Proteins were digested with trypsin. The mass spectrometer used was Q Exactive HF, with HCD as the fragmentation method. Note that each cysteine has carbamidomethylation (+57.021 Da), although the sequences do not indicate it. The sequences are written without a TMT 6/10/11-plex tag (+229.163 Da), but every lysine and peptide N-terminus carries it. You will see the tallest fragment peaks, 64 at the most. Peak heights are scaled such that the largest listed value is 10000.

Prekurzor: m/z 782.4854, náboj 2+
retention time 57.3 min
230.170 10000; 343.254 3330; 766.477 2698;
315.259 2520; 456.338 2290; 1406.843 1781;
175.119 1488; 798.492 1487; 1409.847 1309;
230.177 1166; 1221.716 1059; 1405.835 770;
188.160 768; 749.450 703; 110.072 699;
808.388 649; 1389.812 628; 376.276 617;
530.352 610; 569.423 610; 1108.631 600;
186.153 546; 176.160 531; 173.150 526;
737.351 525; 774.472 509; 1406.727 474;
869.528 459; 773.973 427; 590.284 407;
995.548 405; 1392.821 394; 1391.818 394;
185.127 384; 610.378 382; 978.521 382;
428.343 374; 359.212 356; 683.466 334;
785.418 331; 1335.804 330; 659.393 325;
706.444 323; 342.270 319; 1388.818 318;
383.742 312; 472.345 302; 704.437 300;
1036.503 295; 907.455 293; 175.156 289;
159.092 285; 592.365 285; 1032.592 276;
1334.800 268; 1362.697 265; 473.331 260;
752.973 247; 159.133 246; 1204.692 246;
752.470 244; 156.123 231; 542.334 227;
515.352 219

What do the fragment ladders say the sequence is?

With m/z 782.4854 and charge 2+, the precursor has a neutral mass of 1562.956 Da.

The y ions, taken from the C-terminus, build up from water plus a proton (19.018):
y1 175.119: +156.101 = R
y(n) 766.477: +591.358 = a gap that this step does not resolve
y(n) 995.548: +229.071 = tentatively D + N, order unknown
y(n) 1108.631: +113.083 = L/I
y(n) 1221.716: +113.085 = L/I
Whole peptide (MH+) minus the last y ion: 342.25 = L/I with the terminal +229.16

Beginning at a proton (1.007), read the b ions from the N-terminus:
b1 343.254: +342.247 = L/I with the terminal +229.16
b2 456.338: +113.084 = L/I
b3 569.423: +113.085 = L/I
b4 683.466: +114.043 = N
b5 798.492: +115.026 = D
b6 869.528: +71.036 = A
b7 1032.592: +163.064 = Y
From the last b ion up to MH+ less water: 513.36 = tentatively K(+229.16) + R, order unknown

Across the two ladders, b 1032.592 to the complement of y 175.119: 357.26 = K(+229.16)

The peptide assignment is ILINDAYKR, for which the calculated mass is 1562.955 Da. The steps do not tell L from I, so the letters chosen there are not shown by the ladders.

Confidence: confident, 99%
What each peak is: y1 = 175.119, intact tag = 230.170, a1 = 315.259, b1 = 343.254, y4++ = 383.742, a2 = 428.343, b2 = 456.338, y2-NH3 = 515.352, b3 = 569.423, int(AYK) = 592.365, b4 = 683.466, y4-NH3 = 749.450, y4 = 766.477, parent-NH3++ = 773.973, parent-NH3++ M+1 = 774.472, b5 = 798.492, b6 = 869.528, y6-NH3 = 978.521, y6 = 995.548, b7 = 1032.592, y7 = 1108.631, y8-NH3 = 1204.692, y8 = 1221.716